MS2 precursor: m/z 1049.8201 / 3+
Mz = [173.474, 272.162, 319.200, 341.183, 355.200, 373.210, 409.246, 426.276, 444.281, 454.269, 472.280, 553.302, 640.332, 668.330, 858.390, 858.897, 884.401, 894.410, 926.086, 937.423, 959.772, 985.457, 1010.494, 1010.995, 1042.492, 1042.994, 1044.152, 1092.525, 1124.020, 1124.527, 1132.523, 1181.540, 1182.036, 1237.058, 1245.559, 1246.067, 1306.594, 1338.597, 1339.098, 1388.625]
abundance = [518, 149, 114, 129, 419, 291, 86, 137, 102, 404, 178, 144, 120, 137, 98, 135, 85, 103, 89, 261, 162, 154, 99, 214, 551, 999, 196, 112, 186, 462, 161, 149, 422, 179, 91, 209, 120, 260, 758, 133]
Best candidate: TGLTVGEQDYPISAGHEM(ox)IFTTDDAYATK
Confidence: almost certain
PTMs: oxidation on M18
Matched intensity: 80%
Bond coverage: 15 of 28
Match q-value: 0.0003
Source protein: Pyruvate kinase (pyk1, B6K173)
Position in protein: 99-127
Residues the ladder does not order: T1-L3, G6-E7, P11-I12, S13-A14, G15-I19, T22-D23, A25-Y26, A27-K29
Ion assignments: 272.162: b3 | 319.200: y3 | 355.200: b4-H2O | 373.210: b4 | 444.281: a5 | 454.269: b5-H2O | 472.280: b5 | 553.302: y5 | 640.332: b7-H2O | 668.330: y6 | 858.390: y15^2 | 858.897: y15^2 M+1 | 884.401: y8 | 937.423: y17^2 | 985.457: y9 | 1010.494: y19-CH4SO^2 | 1010.995: y19-CH4SO^2 M+1 | 1042.492: y19^2 | 1042.994: y19^2 M+1 | 1044.152: p-NH3^3 | 1124.020: y20^2 | 1124.527: y20^2 M+1 | 1132.523: y10 | 1181.540: y21^2 | 1237.058: y22-NH3^2 | 1245.559: y22^2 | 1246.067: y22^2 M+1 | 1306.594: y24-CH4SO^2 | 1338.597: y24^2 | 1339.098: y24^2 M+1

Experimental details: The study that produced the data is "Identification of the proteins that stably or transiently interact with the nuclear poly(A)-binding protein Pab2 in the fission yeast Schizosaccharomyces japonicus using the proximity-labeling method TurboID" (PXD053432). The analysed material came from Schizosaccharomyces japonicus. Conditions of this sample: material: vegetative cells; genotype: Pab2-TurboID fusion; treatment: bait: Pab2-TurboID proximity labeling; extract: streptavidin enrichment of biotinylated proteins. The digest was prepared with trypsin. Fragmentation by HCD; spectra measured on Orbitrap Fusion.